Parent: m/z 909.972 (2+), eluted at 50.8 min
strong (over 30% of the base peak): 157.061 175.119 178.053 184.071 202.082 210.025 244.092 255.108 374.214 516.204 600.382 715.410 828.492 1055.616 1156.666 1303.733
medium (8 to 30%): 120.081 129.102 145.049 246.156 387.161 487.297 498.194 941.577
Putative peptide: [Carbamidomethyl]-GSANEFTNILDLIQAR (75%)
Annotated peaks: 120.081 is imm. F, 175.119 is y1, 184.071 is b2-H2O, 202.082 is b2, 244.092 is internal-NE, 246.156 is y2, 255.108 is b3-H2O, 374.214 is y3, 387.161 is b4, 487.297 is y4, 498.194 is b5-H2O, 516.204 is b5, 600.382 is y5, 715.410 is y6, 828.492 is y7, 941.577 is y8, 1055.616 is y9, 1156.666 is y10, 1303.733 is y11

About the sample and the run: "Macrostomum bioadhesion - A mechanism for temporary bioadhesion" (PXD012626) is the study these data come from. Origin (species): Macrostomum lignano. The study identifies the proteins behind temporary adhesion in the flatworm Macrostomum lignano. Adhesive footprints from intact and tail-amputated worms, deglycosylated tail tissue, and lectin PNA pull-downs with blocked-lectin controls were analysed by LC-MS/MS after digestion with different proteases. Sample details: strain: DV1; material: adhesive footprints. The digesting enzyme was trypsin. Note that the data were acquired on Q Exactive with HCD fragmentation.